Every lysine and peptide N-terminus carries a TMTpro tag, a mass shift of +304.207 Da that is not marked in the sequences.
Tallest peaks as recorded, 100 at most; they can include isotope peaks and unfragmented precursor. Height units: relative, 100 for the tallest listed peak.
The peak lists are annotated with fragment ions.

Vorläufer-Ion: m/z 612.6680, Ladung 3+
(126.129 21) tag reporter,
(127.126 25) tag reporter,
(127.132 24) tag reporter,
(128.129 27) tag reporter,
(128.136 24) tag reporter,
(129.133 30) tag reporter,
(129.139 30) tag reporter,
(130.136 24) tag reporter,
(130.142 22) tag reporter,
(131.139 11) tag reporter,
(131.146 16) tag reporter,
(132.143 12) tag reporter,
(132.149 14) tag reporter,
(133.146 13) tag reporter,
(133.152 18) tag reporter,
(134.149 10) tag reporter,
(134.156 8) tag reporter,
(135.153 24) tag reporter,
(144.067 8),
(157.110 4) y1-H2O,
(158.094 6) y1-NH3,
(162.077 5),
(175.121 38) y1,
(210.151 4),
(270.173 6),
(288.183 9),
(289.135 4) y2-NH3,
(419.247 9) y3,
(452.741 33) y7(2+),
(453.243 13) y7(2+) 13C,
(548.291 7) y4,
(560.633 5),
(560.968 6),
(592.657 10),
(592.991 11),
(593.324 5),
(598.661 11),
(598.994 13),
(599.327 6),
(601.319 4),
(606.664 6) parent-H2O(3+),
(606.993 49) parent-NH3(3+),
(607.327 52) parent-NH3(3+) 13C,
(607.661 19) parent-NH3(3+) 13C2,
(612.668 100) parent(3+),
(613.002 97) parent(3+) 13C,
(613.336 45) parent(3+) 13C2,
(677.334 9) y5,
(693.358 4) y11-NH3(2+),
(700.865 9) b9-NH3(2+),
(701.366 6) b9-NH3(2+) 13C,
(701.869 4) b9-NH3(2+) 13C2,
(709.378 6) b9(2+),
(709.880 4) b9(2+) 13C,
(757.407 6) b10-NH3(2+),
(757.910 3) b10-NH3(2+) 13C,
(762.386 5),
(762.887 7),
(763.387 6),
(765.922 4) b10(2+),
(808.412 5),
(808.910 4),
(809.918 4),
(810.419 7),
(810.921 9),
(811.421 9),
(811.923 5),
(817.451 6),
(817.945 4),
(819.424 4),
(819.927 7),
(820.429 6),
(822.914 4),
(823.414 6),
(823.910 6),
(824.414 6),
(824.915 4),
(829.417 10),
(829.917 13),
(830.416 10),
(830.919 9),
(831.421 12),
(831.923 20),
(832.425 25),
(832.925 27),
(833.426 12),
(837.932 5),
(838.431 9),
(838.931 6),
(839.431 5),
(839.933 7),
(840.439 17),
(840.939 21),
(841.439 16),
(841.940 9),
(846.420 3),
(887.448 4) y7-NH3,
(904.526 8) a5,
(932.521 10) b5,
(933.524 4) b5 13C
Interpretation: ERVNEAREELMR
Conf.: 99%
Molecular formula: C69[13C]7H131N23[15N]2O25S; Calculated monoisotopic mass: 1834.9644 Da; Order not fixed by the main ion series: E1-E5, A6-R7

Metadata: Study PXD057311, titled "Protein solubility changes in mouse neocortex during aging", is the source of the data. The sample material stems from Mus musculus. The study examines how protein solubility changes in mouse neocortex during aging, profiling the insoluble proteome (insolubilome) as a readout of proteostasis. Neocortex tissue fractions from mice of different ages were labelled with 18-plex TMT, pooled and fractionated, so every run contains all conditions. Sample conditions: run type: fraction series; material: neocortex; fraction: basic pH fraction 42. The sample was digested using trypsin. Fragmentation: HCD; instrument: Orbitrap Exploris 480.